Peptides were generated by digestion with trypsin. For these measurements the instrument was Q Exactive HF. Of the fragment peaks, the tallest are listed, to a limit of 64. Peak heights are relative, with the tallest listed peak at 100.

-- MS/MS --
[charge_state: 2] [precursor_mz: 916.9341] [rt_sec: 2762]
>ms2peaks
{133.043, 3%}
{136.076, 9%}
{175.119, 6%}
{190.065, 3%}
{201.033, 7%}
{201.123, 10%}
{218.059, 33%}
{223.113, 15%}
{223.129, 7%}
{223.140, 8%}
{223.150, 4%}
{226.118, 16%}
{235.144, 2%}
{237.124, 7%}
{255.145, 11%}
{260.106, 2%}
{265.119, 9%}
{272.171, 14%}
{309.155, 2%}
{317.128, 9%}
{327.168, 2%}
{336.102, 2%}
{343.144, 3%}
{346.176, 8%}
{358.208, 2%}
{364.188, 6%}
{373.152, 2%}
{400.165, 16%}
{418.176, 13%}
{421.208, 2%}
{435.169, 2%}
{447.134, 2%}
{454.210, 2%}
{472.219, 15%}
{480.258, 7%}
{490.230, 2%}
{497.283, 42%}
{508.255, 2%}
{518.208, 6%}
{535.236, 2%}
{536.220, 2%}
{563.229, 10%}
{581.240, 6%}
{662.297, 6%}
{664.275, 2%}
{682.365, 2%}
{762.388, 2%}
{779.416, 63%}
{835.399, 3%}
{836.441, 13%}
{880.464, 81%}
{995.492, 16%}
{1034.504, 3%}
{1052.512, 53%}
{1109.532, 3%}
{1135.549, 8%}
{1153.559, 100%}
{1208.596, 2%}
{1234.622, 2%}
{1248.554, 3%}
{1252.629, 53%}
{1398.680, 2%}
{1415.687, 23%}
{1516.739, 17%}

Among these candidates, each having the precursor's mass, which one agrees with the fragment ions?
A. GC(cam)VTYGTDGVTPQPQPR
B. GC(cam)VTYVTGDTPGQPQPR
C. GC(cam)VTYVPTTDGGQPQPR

Option B: GC(cam)VTYVTGDTPGQPQPR.

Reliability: firm
Peak annotations:
m/z 1153.559: y11
m/z 880.464: y8
m/z 779.416: y7
m/z 1252.629: y12
m/z 1052.512: y10
m/z 497.283: y4
m/z 218.059: b2
m/z 1415.687: y13
m/z 1516.739: y14
m/z 400.165: b4-H2O
m/z 995.492: y9
m/z 226.118: int(QP)
m/z 272.171: y2
m/z 418.176: b4
m/z 255.145: y2-NH3
m/z 563.229: b5-H2O
m/z 201.123: int(VT)
m/z 265.119: int(TY)
m/z 317.128: b3
m/z 136.076: imm. Y
m/z 346.176: int(VTY-H2O)
m/z 1135.549: y11-H2O
m/z 237.124: int(TY-CO)
m/z 480.258: y4-NH3
m/z 364.188: int(VTY)
m/z 581.240: b5
m/z 175.119: y1
m/z 662.297: b6-H2O
m/z 1034.504: y10-H2O
m/z 190.065: a2
m/z 133.043: imm. C(cam)
m/z 421.208: int(YVTG)
m/z 260.106: int(C(cam)V)
m/z 1234.622: y12-H2O
m/z 762.388: y7-NH3
m/z 682.365: y6
m/z 508.255: int(PGQPQ)